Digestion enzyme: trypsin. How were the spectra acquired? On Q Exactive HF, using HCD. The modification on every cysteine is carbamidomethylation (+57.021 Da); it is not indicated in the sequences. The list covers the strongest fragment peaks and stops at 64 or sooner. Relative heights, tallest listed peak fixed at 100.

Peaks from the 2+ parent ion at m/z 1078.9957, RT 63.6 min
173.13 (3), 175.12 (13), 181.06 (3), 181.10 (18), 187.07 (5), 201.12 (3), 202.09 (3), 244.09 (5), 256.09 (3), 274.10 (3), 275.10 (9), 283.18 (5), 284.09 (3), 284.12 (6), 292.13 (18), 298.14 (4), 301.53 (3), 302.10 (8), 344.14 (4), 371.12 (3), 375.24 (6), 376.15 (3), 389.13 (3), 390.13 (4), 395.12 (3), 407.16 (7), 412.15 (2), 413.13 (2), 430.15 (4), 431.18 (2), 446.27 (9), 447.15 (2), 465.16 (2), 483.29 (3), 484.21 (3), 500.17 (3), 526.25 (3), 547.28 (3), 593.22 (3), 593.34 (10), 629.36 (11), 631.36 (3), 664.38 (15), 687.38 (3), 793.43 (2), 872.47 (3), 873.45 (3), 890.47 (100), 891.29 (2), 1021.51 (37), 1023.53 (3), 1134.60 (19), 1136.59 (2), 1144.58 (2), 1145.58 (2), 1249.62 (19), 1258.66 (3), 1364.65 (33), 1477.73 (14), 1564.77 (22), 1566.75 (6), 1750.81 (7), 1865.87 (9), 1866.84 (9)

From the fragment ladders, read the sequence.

For the precursor at m/z 1078.9957 in charge state 2+, the neutral mass is 2155.977 Da.

Beginning at water plus a proton (19.018), read the y ions from the C-terminus:
y1 175.12: +156.10 = R
y3 375.24: +200.12 = a gap (could be L/I + S, or T + V, in either order)
y4 446.27: +71.03 = A
y5 593.34: +147.07 = F
y6 664.38: +71.04 = A
y7 793.43: +129.05 = E
y8 890.47: +97.04 = P
y9 1021.51: +131.04 = M
y10 1134.60: +113.09 = L/I
y11 1249.62: +115.02 = D
y12 1364.65: +115.03 = D
y13 1477.73: +113.08 = L/I
y14 1564.77: +87.04 = S
y? 1865.87: +301.10 = a gap (could be D + W, in either order)
Gap from the last y ion to MH+: 291.11 = a gap (could be Q + Y, in either order)

b ions: N-terminus first, starting mass one proton (1.007):
b2 292.13: +291.12 = a gap (could be Q + Y, in either order)
b3 407.16: +115.03 = D
b? 593.22: +186.06 = a gap (could be W, or A + D, or E + G, in either order)

Result: <gap 291.12>D<gap 186.06>SLDDLMPEAFA<gap 200.12>R, incomplete where a mass is shown. L = Leu or Ile.

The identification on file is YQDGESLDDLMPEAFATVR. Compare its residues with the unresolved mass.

Gap 291.12 -> YQ (291.122)
Gap 186.06 -> GE (186.064)
Gap 200.12 -> TV (200.116)
The peptide's calculated mass is 2155.973 Da.

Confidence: 0.99
Marked peaks:
* 175.12 = y1
* 375.24 = y3
* 446.27 = y4
* 593.34 = y5
* 664.38 = y6
* 793.43 = y7
* 890.47 = y8
* 1021.51 = y9
* 1134.60 = y10
* 1249.62 = y11
* 1364.65 = y12
* 1477.73 = y13
* 1564.77 = y14
* 1865.87 = y17
* 292.13 = b2
* 407.16 = b3
* 593.22 = b5
* 872.47 = y8-H2O
* 873.45 = y8-NH3
* 275.10 = b2-NH3
* 390.13 = b3-NH3
* 447.15 = b4-NH3
* 173.13 = int(SL-CO)
* 187.07 = int(GE)
* 201.12 = int(SL)
* 244.09 = int(QD)
* 256.09 = int(GES-H2O)
* 274.10 = int(GES)
* 284.09 = int(DGE-H2O)
* 298.14 = int(PEA)
* 302.10 = int(DGE)
* 344.14 = int(LDD)
* 389.13 = int(DGES)
* 430.15 = int(QDGE)
* 431.18 = int(SLDD)